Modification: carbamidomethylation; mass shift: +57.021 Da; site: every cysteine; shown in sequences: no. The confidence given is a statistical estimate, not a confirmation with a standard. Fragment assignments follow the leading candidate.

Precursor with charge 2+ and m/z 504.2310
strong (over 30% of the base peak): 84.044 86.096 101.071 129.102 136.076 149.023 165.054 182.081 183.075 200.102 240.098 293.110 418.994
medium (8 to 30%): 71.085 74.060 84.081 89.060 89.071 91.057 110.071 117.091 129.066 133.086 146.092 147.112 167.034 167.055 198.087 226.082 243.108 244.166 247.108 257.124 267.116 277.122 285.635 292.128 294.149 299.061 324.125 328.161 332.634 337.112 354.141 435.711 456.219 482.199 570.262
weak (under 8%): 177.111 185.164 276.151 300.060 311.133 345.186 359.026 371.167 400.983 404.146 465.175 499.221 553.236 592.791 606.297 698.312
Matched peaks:
m/z 182.081: y1 +Y
m/z 200.102: b2 +AQ
m/z 328.161: b3 +Q
m/z 456.219: b4 +Q
m/z 570.262: b5 +N
m/z 292.128: y2-H2O
m/z 293.110: y2-NH3
m/z 183.075: b2-NH3
m/z 311.133: b3-NH3
m/z 553.236: b5-NH3
m/z 371.167: QQN internal
m/z 499.221: QQQN internal
m/z 84.044: immonium Q-NH3
m/z 101.071: immonium Q
m/z 136.076: immonium Y
Peptide candidates:
  AQQQNQQY	high, 98%
Calculated mass: 1006.4468 Da; Intensity explained: 35%; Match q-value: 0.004; Measured neutral mass: 1006.447 Da; Residues the ladder does not order: A1-Q2

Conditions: Conditions of this sample: organism: Helicobacter pylori. Digestion protease: trypsin.